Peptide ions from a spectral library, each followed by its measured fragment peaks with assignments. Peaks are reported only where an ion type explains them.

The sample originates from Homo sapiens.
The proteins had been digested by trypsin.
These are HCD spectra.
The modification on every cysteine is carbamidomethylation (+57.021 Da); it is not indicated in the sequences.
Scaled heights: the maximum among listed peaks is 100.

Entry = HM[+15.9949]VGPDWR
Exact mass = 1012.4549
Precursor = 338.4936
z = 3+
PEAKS
110.0721 25.4 = H immonium
157.1095 1.7 = y1-H2O
158.0931 2.4 = y1-NH3
159.0926 1.9 = W immonium
175.1202 16.4 = y1
213.0887 6.0 = int(PD)
221.1044 12.3 = b2-CH4SO
285.1034 25.1 = b2
302.1143 1.8 = int(DW)
320.1740 6.8 = b3-CH4SO
344.1733 7.2 = y2-NH3
361.2003 100.0 = y2
366.1628 2.6 = b3-H2O
377.1933 6.0 = b4-CH4SO
384.1712 17.5 = b3
441.1949 17.4 = b4
458.2167 2.3 = y3-H2O
476.2285 14.1 = y3
555.2665 3.3 = y4-H2O
573.2842 7.0 = y4
END
Est. probability: 99%

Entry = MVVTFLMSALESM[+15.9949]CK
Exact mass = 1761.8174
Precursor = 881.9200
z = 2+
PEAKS
120.0820 12.8 = F immonium
203.1211 89.4 = a2
231.1156 100.0 = b2
307.1441 19.6 = y2
330.1837 51.6 = b3
413.2187 21.0 = b4-H2O
454.1799 17.7 = y3
477.2078 14.3 = y4-CH4SO
541.2087 52.7 = y4
783.3350 19.9 = y6
877.4030 47.1 = y8-CH4SO
941.3996 43.1 = y8
1008.4392 41.7 = y9-CH4SO
1072.4277 50.2 = y9
1121.5349 12.8 = y10-CH4SO
1185.5188 42.9 = y10
1468.7040 13.1 = y13-CH4SO
END
Est. probability: 99%

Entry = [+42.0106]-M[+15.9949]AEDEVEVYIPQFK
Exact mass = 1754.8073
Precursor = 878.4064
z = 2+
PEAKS
197.0922 5.3 = b2-CH4SO
226.1185 15.4 = int(PQ)
243.0799 23.0 = b2-H2O
261.0910 5.1 = b2
294.1823 13.2 = y2
326.1351 6.8 = b3-CH4SO
373.1865 7.6 = int(PQF)
390.1337 18.4 = b3
505.1611 12.2 = b4
519.2936 100.0 = y4
616.1904 5.5 = b5-H2O
632.3790 9.3 = y5
634.2025 18.5 = b5
733.2733 8.8 = b6
795.4441 13.6 = y6
862.3114 12.3 = b7
894.5095 8.9 = y7
1023.5516 12.1 = y8
1366.6902 8.2 = y11
END
Est. probability: 90%